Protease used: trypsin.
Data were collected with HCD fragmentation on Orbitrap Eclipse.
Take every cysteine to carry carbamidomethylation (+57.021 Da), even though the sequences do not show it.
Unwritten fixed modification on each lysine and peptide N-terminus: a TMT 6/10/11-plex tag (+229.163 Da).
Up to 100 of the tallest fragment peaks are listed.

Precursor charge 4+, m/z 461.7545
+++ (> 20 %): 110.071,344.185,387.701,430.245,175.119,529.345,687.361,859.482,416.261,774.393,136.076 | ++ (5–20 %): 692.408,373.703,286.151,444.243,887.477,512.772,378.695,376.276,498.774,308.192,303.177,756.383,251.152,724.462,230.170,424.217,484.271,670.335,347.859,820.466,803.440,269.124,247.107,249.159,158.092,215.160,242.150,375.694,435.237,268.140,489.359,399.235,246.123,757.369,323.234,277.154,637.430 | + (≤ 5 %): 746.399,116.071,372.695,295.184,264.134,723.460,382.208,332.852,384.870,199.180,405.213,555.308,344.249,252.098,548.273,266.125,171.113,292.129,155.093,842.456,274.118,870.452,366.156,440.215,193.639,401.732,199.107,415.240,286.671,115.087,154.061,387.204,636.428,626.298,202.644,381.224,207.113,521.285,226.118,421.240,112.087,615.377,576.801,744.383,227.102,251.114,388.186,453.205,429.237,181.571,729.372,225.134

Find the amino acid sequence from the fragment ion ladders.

The precursor at m/z 461.7545, charge 4+, has a neutral mass of 1842.989 Da.

Reading the y ions from the C-terminus, with water plus a proton (19.018) as the start:
y1 175.119: +156.101 = R
y2 303.177: +128.058 = Q
y3 416.261: +113.084 = L/I
y4 529.345: +113.084 = L/I
y5 692.408: +163.063 = Y
y6 820.466: +128.058 = Q
Interval from the last y ion to the full peptide (MH+): 1023.53 = a stretch that the mass alone does not identify

The b ladder begins at 1.007 (a proton) and is read from the N-terminus:
b 687.361: +686.354 = a stretch that the mass alone does not identify
b 774.393: +87.032 = S
b 887.477: +113.084 = L/I

Between the cleavages of b 887.477 and y 820.466, by the precursor mass: 137.06 = H

Result: {686.354}SLHQYLLQR, incomplete where a mass is shown. Mass does not tell L from I, so L stands for either.

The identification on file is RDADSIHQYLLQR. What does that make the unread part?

[+229.1629]-RDAD weighs 686.355, for the gap of 686.354.
The whole peptide comes to 1842.990 Da, against 1842.989 measured.

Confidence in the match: 99%
Labelled peaks: y1 175.119, y2 303.177, y3 416.261, y4 529.345, y5 692.408, y6 820.466, b1++ 193.639, b2++ 251.152, b3++ 286.671, b4 687.361, b4++ 344.185, b5 774.393, b5++ 387.701, b6 887.477, b6++ 444.243, b7++ 512.772, b8++ 576.801, b8+++ 384.870, y1-NH3 158.092, y2-NH3 286.151, y3-NH3 399.235, y6-NH3 803.440, b2-NH3 484.271, b2-H2O++ 242.150, b3-NH3 555.308, b4-NH3 670.335, b5-H2O 756.383, b5-NH3 757.369, b5-H2O++ 378.695, b6-NH3 870.452, b6-H2O++ 435.237, a5 746.399, a6 859.482, int(YL-CO) 249.159, int(QY-CO) 264.134, int(HQ) 266.125, int(YL) 277.154, int(QY) 292.129, int(QYL) 405.213, immonium H 110.071, immonium R-NH3 112.087, immonium Y 136.076, intact tag 230.170